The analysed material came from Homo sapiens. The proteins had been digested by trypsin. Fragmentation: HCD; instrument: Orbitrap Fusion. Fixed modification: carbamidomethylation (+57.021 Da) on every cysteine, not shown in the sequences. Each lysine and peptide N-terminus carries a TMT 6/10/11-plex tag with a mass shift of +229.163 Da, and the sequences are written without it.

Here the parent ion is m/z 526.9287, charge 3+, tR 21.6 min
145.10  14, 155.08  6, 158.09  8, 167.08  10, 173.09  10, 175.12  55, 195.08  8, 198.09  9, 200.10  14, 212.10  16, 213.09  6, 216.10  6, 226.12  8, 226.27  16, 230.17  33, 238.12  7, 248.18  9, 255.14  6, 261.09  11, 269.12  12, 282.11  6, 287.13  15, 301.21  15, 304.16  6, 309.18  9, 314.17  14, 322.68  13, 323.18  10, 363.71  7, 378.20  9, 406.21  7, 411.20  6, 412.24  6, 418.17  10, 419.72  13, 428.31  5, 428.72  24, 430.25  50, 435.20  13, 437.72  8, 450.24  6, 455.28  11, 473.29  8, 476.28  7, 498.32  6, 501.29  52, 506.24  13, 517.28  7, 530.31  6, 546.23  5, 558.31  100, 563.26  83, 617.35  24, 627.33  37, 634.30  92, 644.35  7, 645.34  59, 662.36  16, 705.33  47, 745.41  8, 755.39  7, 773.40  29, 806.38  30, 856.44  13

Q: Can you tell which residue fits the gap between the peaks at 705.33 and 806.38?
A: Difference 101.05, in line with threonine (T) (residue mass 101.05).

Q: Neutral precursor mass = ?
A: It is 1577.764 Da, since (m/z − 1.00728) × 3 gives that value.

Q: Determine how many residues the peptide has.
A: Length: 14 residues.

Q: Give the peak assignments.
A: 175.12 [y1 +R], 304.16 [y2 +E], 435.20 [y3 +M], 506.24 [y4 +A], 563.26 [y5 +G], 634.30 [y6 +A], 705.33 [y7 +A], 806.38 [y8 +T], 301.21 [b1 +A], 430.25 [b2 +E], 501.29 [b3 +A], 558.31 [b4 +G], 645.34 [b5 +S], 773.40 [b6 +Q], 158.09 [y1-17], 287.13 [y2-17], 418.17 [y3-17], 546.23 [y5-17], 412.24 [b2-18], 627.33 [b5-18], 755.39 [b6-18], 856.44 [b7-18], 473.29 [a3], 530.31 [a4], 745.41 [a6], 145.10 [int TA-28], 155.08 [int TA-18], 173.09 [int TA], 198.09 [int SQ-18], 200.10 [int AAG], 216.10 [int SQ], 261.09 [int ME], 230.17 [intact tag]

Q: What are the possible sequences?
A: AEAGSQTAAGAMER
Confidence: confident, 99%